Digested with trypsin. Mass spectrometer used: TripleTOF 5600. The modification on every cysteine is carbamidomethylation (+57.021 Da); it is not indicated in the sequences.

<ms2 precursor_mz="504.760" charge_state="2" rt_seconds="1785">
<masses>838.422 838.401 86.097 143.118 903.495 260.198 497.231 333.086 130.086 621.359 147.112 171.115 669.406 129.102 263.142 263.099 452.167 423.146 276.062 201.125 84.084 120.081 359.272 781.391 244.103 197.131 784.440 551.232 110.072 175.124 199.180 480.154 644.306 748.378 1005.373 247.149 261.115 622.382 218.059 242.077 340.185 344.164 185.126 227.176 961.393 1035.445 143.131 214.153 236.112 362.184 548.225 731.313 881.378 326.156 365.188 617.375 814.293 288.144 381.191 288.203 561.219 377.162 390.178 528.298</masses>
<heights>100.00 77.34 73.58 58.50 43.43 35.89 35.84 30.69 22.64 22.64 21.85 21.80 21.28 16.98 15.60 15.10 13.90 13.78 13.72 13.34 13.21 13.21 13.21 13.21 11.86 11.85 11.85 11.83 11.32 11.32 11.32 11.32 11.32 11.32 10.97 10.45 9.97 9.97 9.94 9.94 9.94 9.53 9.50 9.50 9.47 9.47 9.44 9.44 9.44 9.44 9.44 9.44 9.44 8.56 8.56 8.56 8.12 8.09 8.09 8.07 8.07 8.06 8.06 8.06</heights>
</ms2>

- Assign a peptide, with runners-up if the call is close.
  {"GLGCDFVLK": "99%"}

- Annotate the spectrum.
  86.10 [imm. L/I], 120.08 [imm. F], 129.10 [y1-H2O], 130.09 [y1-NH3], 143.12 [a2], 147.11 [y1], 171.12 [b2], 260.20 [y2], 333.09 [internal-GCD], 359.27 [y3], 480.15 [internal-GCDF], 621.36 [y5], 731.31 [b7-H2O], 781.39 [y6], 838.42 [y7]

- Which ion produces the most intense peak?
  For m/z 838.422, the assignment is y7: the last 7 residues (GCDFVLK), charge 1+.

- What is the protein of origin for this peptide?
  Leishmanolysin-like peptidase (MS3_00010875, A0A922LFR7), residues 336 to 344 (other genes whose proteins hold it: 2).

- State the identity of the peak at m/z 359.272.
  m/z 359.272 is y3: the last 3 residues (VLK), charge 1+.